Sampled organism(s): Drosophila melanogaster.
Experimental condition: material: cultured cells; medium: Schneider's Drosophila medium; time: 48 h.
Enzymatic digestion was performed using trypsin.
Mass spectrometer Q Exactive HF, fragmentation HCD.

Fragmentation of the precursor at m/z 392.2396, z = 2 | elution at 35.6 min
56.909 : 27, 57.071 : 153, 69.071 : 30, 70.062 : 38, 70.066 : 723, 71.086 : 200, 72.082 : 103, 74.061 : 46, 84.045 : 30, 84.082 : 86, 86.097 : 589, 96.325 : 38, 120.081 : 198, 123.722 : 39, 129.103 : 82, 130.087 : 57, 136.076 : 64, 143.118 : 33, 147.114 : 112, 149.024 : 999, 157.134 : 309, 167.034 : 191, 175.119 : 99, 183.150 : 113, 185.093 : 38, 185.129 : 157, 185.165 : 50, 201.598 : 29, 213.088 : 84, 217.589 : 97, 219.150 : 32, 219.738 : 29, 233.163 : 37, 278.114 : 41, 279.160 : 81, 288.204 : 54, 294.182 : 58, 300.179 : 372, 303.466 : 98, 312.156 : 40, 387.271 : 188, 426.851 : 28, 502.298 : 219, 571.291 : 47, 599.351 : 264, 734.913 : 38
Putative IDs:
1) LAPDVLR (50%)
2) IAPDVLR (50%)
Leucine and isoleucine cannot be told apart here.
Explained peaks for the leading candidate:
| m/z | ion |
|---|---|
| 175.119 | y1 |
| 288.204 | y2 |
| 387.271 | y3 |
| 502.298 | y4 |
| 599.351 | y5 |
| 300.179 | y5^2 |
| 185.129 | b2 |
| 157.134 | a2 |
| 185.093 | internal PD-28 |
| 213.088 | internal PD |
| 312.156 | internal PDV |
| 70.066 | Imm-P |
| 72.082 | Imm-V |
| 86.097 | Imm-L/I |